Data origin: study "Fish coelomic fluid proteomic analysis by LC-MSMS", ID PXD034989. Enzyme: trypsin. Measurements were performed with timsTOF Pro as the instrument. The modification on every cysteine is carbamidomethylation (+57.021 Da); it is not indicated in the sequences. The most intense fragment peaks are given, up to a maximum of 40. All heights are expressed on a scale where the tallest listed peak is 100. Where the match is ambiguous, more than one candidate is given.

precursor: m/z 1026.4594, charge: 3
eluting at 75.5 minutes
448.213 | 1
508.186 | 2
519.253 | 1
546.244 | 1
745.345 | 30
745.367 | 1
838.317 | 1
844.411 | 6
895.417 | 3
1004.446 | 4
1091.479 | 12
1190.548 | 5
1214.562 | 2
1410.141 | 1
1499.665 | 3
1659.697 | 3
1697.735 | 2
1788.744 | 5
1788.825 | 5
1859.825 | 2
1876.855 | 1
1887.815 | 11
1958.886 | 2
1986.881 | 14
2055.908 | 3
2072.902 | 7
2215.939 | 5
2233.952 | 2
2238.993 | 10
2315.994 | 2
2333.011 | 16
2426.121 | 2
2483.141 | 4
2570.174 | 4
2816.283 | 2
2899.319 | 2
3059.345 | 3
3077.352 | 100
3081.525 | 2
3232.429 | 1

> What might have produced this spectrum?
TCM(ox)VSGWSNHLPICEVVSCVPEATDGR - confident, 99%

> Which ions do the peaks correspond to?
448.213 (y4), 519.253 (y5), 745.345 (y7), 844.411 (y8), 1004.446 (y9), 1091.479 (y10), 546.244 (y10++), 1190.548 (y11), 1788.825 (y16), 2426.121 (y21), 2483.141 (y22), 2570.174 (y23), 2816.283 (y25), 508.186 (b4), 838.317 (b7), 1499.665 (b13), 1659.697 (b14), 1788.744 (b15), 1887.815 (b16), 1986.881 (b17), 2233.952 (b19), 2333.011 (b20), 2055.908 (b18-H2O), 2215.939 (b19-H2O), 2315.994 (b20-NH3), 1859.825 (a16), 1958.886 (a17), 3077.352 (precursor)

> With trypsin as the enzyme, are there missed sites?
Missed cleavages: none.